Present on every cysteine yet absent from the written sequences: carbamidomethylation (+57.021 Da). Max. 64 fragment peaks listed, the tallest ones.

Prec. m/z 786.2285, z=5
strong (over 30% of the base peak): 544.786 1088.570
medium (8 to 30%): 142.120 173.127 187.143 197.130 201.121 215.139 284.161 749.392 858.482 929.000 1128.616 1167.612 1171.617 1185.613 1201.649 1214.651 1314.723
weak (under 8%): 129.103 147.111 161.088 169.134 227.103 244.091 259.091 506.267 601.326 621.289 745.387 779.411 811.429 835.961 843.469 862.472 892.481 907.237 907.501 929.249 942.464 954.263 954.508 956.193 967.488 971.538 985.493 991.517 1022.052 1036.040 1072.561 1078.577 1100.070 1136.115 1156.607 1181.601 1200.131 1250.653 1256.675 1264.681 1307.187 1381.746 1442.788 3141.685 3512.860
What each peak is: y9 at 1088.570, y9²⁺ at 544.786, a2 at 187.143, b2 at 215.139, y10 at 1201.649, internal-SI at 201.121, internal-SI-CO at 173.127, b3-H2O at 284.161, y29³⁺ at 1171.617, y28³⁺ at 1128.616, y11 at 1314.723, b2-H2O at 197.130, y6 at 749.392, y14²⁺ at 835.961, y7 at 862.472, b12-H2O at 1381.746, y29 at 3512.860, y8 at 991.517, y1-H2O at 129.103, y4 at 506.267, y1 at 147.111, y12 at 1442.788, y26 at 3141.685, y15²⁺ at 892.481, internal-PE at 227.103, internal-EE at 259.091, y10²⁺ at 601.326, internal-PVKEYQ at 745.387, y21³⁺ at 843.469, b18²⁺ at 1072.561, y21²⁺ at 1264.681, b22²⁺ at 1307.187, y5 at 621.289, internal-DQ at 244.091, y13²⁺ at 779.411, b10-H2O at 1181.601
Best hit: ITSIEEIYLHSLPVKEYQIIDQLLPELKDEVMK
Match probability: 0.99
Modified residues: none
Molecular formula: C180H292N40O55S
Theoretical neutral mass: 3926.1002 Da
Precursor error: +1.5 ppm
Share of listed intensity explained: 69%
Bond coverage: 18 of 32
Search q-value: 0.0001

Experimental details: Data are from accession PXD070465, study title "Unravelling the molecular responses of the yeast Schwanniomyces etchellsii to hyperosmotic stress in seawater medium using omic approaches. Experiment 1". Conditions of this sample: organism: Schwanniomyces etchellsii; strain: CECT 11406; material: yeast cells. The digesting enzyme was trypsin. Run on TripleTOF 6600+.